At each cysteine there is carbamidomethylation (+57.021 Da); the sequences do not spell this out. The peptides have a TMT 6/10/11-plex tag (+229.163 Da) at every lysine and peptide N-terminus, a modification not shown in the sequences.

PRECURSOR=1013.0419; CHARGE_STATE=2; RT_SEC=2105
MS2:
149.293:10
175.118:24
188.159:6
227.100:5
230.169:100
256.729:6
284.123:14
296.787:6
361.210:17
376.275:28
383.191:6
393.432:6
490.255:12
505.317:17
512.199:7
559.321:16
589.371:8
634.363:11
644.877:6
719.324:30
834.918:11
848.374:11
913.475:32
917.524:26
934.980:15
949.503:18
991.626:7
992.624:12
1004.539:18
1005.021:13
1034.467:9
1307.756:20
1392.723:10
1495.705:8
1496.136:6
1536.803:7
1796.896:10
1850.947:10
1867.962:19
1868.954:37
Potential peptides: {"MENDESVKEEK": 0.99}
Formula: C77[13C]12H148N17[15N]3O30S
Calculated mass: 2024.0705 Da
Precursor error: -0.6 ppm
Intensity explained: 43%
Bond coverage: 8 of 10
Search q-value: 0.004
From protein: Myelin expression factor 2 (Myef2, Q8C854)
Location: 45-55
Precursor neutral mass: 2024.069 Da
Order not shown by the fragments: N3-D4, S6-V7
Fragment annotation: 376.275 is y1; 505.317 is y2; 634.363 is y3; 991.626 is y4; 589.371 is y6++; 361.210 is b1; 490.255 is b2; 719.324 is b4; 848.374 is b5; 1034.467 is b7; 644.877 is y7-H2O++; 1004.539 is precursor-NH3++; 230.169 is whole tag

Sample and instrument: The study's record names Homo sapiens and Mus musculus. Conditions of this sample: method: TMT isobaric labelling, high pH reversed-phase fractionation, nanoLC-MS/MS DDA; fraction: fraction 7. Protease used: trypsin. Frag. method: HCD.